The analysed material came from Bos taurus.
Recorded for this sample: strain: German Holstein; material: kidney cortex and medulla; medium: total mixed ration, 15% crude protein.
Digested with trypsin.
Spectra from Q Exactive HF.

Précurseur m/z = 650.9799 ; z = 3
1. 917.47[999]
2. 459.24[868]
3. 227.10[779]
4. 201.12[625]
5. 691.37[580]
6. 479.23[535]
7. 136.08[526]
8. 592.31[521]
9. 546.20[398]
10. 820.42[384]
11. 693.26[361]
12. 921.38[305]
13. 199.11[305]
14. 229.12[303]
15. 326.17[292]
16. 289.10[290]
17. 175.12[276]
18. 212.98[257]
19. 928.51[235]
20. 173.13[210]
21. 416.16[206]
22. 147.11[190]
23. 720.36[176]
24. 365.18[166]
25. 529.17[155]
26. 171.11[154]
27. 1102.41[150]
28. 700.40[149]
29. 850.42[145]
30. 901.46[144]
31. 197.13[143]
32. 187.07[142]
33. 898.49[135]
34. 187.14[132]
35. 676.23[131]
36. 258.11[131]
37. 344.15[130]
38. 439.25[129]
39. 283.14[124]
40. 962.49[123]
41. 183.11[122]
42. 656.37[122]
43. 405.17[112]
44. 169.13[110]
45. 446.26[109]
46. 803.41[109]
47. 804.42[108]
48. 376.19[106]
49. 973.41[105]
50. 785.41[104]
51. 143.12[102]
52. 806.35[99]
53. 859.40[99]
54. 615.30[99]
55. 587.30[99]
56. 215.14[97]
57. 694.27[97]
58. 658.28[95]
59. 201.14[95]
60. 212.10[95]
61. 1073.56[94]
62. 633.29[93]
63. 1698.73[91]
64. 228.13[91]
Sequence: NC(+71.04)QEFLDLPEVINW(+31.99)K (0.90)
Modifications: propionamide on C2 and dioxidation on W14
Theoretical neutral mass: 1949.9193 Da
Share of listed intensity explained: 60%
Backbone bonds with an ion: 12 of 14
Precursor neutral mass: 1949.918 Da
Order not shown by the fragments: N1-C2, Q3-E4
What each peak is: 147.11 [y1+] | 365.18 [y2+] | 479.23 [y3+] | 592.31 [y4+] | 691.37 [y5+] | 820.42 [y6+] | 917.47 [y7+] | 459.24 [y7++] | 289.10 [b2+] | 546.20 [b4+] | 693.26 [b5+] | 806.35 [b6+] | 921.38 [b7+] | 529.17 [b4-NH3+] | 676.23 [b5-NH3+] | 199.11 [int. PE-CO] | 201.12 [int. LD-CO] | 227.10 [int. PE] | 228.13 [int. IN] | 229.12 [int. LD] | 258.11 [int. QE] | 326.17 [int. DLP] | 376.19 [int. FLD] | 439.25 [int. LDLP]